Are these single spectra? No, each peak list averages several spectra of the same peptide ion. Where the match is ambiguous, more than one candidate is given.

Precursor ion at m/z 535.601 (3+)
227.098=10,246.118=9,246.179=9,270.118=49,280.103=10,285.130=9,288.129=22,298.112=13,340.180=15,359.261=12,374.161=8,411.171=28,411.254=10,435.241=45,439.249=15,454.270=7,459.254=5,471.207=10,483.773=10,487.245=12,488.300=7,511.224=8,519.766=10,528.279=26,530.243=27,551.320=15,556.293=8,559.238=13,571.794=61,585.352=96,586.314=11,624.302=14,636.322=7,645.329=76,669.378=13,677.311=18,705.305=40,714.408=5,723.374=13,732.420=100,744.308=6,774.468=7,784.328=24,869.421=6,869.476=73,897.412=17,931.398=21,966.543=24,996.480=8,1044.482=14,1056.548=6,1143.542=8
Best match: EWFSWHFPELVK 99%
Calculated mass: 1603.7823 Da
Explained intensity: 63%
Cleavages seen: 9 of 11
Order taken from the database: E1-W2, V11-K12
Annotated peaks:
732.420: y6
585.352: y5
645.329: y10++
869.476: y7
571.794: y9++
435.241: y7++
411.171: int SWH
528.279: y8++
288.129: a2
439.249: int PELV
340.180: int PEL
298.112: b2-H2O
559.238: b8++
359.261: y3
487.245: int FPEL
227.098: int PE
519.766: y8-NH3++
471.207: int WHF
285.130: int HF
246.179: y2
511.224: int HFPE
374.161: int FPE
636.322: y10-H2O++
488.300: y4
714.408: y6-H2O

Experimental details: Sample from Zea mays. Fragmentation technique: CID.